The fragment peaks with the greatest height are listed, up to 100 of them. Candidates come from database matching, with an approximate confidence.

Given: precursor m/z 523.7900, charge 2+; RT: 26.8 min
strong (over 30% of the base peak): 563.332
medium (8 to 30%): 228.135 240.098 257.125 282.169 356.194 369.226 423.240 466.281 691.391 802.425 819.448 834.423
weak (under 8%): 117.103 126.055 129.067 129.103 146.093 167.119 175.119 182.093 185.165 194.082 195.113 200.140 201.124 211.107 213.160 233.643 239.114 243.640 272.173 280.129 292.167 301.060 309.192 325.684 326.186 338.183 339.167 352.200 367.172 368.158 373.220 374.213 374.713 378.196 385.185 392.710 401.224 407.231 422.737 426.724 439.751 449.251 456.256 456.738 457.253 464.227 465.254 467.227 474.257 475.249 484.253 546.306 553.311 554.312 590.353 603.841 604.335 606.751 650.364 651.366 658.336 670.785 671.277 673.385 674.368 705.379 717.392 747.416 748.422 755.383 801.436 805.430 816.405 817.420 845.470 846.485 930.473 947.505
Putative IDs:
* VQAGQPPPPR - 99%
Elemental formula: C46H75N15O13; Theoretical neutral mass: 1045.5669 Da; Error: -1.4 ppm; Bonds covered: 9 of 9; Neutral mass: 1045.565 Da; Residues the ladder does not order: none
Peak annotations:
m/z 129.07: int. AG
m/z 167.12: int. PP-CO
m/z 175.12: y1
m/z 195.11: int. PP
m/z 200.14: a2
m/z 211.11: b2-NH3
m/z 228.14: b2
m/z 257.13: int. QAG
m/z 272.17: y2
m/z 282.17: y5²⁺
m/z 292.17: int. PPP
m/z 338.18: b4-H2O
m/z 339.17: b4-NH3
m/z 352.20: y3-NH3
m/z 356.19: b4
m/z 369.23: y3
m/z 374.71: y7²⁺
m/z 385.19: int. QAGQ
m/z 449.25: y4-NH3
m/z 456.26: a5
m/z 466.28: y4
m/z 467.23: b5-NH3
m/z 474.26: y9²⁺
m/z 484.25: b5
m/z 546.31: y5-NH3
m/z 563.33: y5
m/z 674.37: y6-NH3
m/z 691.39: y6
m/z 802.43: y8-NH3
m/z 819.45: y8
m/z 947.51: y9

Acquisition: The biological source of the sample is Homo sapiens. Fragmented using HCD.